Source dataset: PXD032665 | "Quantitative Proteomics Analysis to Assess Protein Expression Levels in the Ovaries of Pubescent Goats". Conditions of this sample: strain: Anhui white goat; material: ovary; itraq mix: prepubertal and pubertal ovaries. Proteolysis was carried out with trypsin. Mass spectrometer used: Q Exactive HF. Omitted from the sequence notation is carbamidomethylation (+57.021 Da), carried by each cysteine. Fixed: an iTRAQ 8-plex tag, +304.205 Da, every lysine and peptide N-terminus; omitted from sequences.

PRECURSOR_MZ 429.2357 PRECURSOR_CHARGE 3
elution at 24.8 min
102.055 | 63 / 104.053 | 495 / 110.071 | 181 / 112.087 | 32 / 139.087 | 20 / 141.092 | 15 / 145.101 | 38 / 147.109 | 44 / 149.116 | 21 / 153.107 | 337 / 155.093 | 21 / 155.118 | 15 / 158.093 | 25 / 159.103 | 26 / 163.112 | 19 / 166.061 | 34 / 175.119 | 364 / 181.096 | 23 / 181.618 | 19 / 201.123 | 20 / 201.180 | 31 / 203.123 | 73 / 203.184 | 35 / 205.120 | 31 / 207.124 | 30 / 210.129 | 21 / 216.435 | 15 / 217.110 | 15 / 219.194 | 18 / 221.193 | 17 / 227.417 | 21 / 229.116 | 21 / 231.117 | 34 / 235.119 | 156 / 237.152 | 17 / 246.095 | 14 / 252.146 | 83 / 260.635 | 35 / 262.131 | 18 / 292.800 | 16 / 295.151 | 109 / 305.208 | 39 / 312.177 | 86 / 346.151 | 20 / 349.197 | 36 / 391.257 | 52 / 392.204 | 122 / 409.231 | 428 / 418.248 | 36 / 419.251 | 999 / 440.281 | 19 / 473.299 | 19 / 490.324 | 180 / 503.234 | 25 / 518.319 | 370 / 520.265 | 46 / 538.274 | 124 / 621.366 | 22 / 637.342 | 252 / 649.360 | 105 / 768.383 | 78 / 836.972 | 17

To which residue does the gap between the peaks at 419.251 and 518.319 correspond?
For a gap of 99.068, the match is valine (V), with residue mass 99.068.

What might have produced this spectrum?
NVMVEPHR
Estimated probability: 0.99

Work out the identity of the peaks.
  102.06 imm. E
  104.05 imm. M
  110.07 imm. H
  112.09 imm. R-17
  158.09 y1-17
  175.12 y1
  201.12 internal-VE-28
  203.12 internal-VM-28
  205.12 y3^2
  207.12 internal-PH-28
  229.12 internal-VE
  231.12 internal-VM
  235.12 internal-PH
  260.64 y4-18^2
  295.15 y2-17
  312.18 y2
  391.26 a1
  392.20 y3-17
  409.23 y3
  419.25 b1
  490.32 a2
  518.32 b2
  520.27 y4-18
  538.27 y4
  621.37 a3
  637.34 y5
  649.36 b3
  768.38 y6

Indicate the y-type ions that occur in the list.
y1, y2, y3, y4, y5 and y6.

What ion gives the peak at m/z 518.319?
The peak at m/z 518.319 comes from b2, that is, the first 2 residues (NV), charge 1+.

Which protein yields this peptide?
Fibrillarin (FBL, A0A452FJT7), residues 97 to 104.